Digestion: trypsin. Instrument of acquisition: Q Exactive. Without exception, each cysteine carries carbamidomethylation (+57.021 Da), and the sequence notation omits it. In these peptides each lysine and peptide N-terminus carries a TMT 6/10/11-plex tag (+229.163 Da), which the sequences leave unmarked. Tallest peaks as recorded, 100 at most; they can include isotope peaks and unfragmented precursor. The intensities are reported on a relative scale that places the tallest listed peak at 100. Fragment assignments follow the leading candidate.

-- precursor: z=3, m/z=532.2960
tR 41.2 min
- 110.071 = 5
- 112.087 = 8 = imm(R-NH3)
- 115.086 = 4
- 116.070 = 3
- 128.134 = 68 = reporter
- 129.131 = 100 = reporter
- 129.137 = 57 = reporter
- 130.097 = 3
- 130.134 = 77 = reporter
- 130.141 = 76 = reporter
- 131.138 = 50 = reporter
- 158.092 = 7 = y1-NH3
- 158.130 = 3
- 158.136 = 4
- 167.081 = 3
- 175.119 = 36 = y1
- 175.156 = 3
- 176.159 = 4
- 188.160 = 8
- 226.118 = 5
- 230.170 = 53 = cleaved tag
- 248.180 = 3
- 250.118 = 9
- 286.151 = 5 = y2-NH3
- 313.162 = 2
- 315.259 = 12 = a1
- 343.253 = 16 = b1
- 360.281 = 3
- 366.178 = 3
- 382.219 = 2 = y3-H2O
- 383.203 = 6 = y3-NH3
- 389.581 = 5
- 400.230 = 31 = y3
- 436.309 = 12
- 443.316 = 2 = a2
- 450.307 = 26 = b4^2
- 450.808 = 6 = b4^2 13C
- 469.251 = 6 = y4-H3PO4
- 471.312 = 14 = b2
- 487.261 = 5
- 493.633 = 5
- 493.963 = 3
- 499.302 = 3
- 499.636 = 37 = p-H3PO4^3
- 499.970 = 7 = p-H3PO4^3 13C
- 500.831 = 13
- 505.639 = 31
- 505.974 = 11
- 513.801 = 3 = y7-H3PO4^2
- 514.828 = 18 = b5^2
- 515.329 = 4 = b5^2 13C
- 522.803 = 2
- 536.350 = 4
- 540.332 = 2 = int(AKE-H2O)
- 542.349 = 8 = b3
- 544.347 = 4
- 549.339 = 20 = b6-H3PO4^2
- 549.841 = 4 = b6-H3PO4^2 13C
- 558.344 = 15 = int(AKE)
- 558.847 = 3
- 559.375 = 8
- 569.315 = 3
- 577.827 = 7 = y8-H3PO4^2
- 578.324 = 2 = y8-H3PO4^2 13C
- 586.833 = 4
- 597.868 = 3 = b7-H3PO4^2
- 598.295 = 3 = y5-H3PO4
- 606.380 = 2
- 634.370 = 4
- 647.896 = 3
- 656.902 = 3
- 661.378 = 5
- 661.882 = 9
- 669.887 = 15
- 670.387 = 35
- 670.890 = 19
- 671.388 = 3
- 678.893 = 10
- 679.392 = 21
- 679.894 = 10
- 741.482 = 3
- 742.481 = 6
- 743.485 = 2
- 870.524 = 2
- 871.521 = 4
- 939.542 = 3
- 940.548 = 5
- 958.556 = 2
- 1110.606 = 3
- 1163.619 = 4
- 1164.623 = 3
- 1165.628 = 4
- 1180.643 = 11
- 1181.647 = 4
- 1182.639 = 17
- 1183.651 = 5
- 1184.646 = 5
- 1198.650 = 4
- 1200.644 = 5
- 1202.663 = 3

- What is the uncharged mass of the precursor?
  1593.866 Da [(m/z − 1.00728) × 3].

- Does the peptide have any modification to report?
  Yes, specifically phosphorylation on S6.

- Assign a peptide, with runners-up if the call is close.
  {"LQAKES(+79.97)PQR": "99%"}

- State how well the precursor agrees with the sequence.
  The error is +1.0 ppm, given a calculated m/z of 532.2955.

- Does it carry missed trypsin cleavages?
  Missed cleavages: 1; C-terminal to K4.

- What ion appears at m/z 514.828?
  The ion b5^2 gives the peak at m/z 514.828; it corresponds to the first 5 residues (LQAKE), charge 2+.

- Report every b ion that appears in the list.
  b1, b2, b3, b4 and b5.